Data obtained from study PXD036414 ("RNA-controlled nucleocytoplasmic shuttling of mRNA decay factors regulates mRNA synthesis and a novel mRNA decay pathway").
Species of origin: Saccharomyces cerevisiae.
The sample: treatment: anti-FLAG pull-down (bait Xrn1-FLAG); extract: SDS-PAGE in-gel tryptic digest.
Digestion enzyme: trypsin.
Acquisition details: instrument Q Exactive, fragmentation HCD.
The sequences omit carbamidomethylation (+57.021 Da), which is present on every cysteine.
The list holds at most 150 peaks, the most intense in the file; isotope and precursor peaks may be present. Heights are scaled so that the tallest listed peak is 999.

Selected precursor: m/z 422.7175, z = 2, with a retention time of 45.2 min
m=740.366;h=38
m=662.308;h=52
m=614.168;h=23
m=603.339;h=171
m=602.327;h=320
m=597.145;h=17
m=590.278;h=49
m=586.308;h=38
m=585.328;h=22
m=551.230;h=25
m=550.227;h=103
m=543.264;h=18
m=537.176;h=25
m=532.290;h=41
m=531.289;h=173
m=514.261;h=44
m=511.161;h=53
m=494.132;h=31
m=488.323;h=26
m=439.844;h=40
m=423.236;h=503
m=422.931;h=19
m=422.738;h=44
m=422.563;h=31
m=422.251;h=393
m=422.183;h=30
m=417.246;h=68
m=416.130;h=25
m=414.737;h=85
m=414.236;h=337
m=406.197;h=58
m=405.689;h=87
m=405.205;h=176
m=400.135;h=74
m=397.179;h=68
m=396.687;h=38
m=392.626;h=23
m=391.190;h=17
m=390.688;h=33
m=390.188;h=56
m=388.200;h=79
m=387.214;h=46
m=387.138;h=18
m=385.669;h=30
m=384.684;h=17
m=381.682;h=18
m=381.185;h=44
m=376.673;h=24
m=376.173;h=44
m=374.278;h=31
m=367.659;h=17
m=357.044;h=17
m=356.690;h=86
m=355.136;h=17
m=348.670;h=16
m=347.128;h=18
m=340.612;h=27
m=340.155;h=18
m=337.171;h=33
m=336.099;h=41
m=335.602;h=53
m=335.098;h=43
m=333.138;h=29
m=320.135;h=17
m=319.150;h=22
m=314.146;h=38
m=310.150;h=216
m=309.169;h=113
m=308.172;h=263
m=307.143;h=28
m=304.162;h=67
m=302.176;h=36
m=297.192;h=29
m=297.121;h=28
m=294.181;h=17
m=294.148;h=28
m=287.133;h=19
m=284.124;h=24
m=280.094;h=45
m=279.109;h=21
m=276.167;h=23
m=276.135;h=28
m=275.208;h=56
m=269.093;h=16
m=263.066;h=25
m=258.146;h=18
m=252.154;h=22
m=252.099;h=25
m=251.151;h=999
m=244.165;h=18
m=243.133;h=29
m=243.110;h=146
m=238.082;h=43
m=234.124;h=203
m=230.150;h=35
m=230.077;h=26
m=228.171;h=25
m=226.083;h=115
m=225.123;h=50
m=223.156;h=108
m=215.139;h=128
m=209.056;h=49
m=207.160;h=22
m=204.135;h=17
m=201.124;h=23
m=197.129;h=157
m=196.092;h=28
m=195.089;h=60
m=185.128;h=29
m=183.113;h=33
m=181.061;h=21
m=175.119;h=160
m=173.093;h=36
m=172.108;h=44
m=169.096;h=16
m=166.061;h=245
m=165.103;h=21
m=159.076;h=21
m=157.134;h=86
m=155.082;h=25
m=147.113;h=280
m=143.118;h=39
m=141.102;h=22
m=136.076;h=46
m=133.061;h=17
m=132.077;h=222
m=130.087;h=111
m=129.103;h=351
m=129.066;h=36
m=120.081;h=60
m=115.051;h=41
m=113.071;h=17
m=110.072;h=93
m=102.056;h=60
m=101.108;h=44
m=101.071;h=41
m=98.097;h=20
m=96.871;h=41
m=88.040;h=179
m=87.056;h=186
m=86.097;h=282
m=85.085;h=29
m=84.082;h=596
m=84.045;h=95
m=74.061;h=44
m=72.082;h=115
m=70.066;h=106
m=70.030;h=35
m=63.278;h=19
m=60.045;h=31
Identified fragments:
y1	175.119
y2	304.162
y3	417.246
y4	531.289
y5	602.327
b2	243.110
b3	314.146
y2-NH3	287.133
y4-NH3	514.261
y6-H2O++	356.690
b2-NH3	226.083
b3-NH3	297.121
a1	87.056
imm. E-H2O	84.045
imm. L/I	86.097
imm. Q	101.071
imm. E	102.056
y4 M+1	532.290
Rank 1: NQANIER
Confidence: confident
Mods: none
Monoisotopic mass: 843.4199 Da
Share of listed intensity explained: 17%
From protein: Copper transport protein CTR1 (CTR1, P49573)
Position in protein: 372-378